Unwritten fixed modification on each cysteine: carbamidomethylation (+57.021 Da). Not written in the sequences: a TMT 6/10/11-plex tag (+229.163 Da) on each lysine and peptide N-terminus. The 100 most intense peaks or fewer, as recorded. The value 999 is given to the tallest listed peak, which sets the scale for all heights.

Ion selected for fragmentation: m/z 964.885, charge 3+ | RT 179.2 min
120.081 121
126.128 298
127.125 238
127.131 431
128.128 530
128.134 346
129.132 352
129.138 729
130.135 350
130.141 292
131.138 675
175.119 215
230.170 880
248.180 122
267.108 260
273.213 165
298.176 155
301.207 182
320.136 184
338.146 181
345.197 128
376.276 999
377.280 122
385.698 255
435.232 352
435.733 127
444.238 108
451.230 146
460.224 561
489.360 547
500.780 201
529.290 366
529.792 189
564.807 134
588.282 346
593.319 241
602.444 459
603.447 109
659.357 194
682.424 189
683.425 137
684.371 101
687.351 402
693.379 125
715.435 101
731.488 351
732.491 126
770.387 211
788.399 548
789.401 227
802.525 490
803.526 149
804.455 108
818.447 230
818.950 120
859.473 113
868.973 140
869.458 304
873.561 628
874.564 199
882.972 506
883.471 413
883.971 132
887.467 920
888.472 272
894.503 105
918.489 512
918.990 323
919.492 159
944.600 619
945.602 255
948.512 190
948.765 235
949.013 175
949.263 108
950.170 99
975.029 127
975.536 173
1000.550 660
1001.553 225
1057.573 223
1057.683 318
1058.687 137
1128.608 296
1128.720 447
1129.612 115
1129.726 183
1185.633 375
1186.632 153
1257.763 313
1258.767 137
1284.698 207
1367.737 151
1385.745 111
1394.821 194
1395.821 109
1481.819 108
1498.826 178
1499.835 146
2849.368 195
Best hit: DDQVTVIGAGVTLHEALAAAELLK 99%
Intensity explained: 82%; Protein match: Transketolase (TKT, P29401); Position in protein: 500-523; Order taken from the database: none
Peak assignments: tag reporter 126.128; tag reporter 127.125; tag reporter 127.131; tag reporter 128.128; tag reporter 128.134; tag reporter 129.132; tag reporter 129.138; tag reporter 130.135; tag reporter 130.141; tag reporter 131.138; whole tag 230.170; int(HE) 267.108; int(HEA-H2O) 320.136; int(HEA) 338.146; b1 345.197; y1 376.276; y1 M+1 377.280; int(LHEA) 451.230; b2 460.224; y2 489.360; b3 588.282; y3 602.444; y3 M+1 603.447; a4 659.357; b4 687.351; y4 731.488; y4 M+1 732.491; b5-H2O 770.387; b5 788.399; b5 M+1 789.401; y5 802.525; y5 M+1 803.526; b14++ 818.447; b14++ M+1 818.950; a6 859.473; b6-H2O 869.458; y6 873.561; y6 M+1 874.564; b15++ 882.972; b15++ M+1 883.471; b15++ M+2 883.971; b6 887.467; b6 M+1 888.472; b16++ 918.489; b16++ M+1 918.990; b16++ M+2 919.492; y7 944.600; y7 M+1 945.602; b17++ 975.029; b17++ M+1 975.536; b7 1000.550; b7 M+1 1001.553; b8 1057.573; y8 1057.683; y8 M+1 1058.687; b9 1128.608; y9 1128.720; b9 M+1 1129.612; y9 M+1 1129.726; b10 1185.633; b10 M+1 1186.632; y10 1257.763; y10 M+1 1258.767; b11 1284.698; b12-H2O 1367.737; b12 1385.745; y11 1394.821; y11 M+1 1395.821; b13 1498.826; b13 M+1 1499.835

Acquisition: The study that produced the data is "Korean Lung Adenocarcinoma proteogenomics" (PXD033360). Organism of origin: Homo sapiens. Proteolysis: trypsin. Peptides were fragmented with HCD and the spectra were recorded on Q Exactive.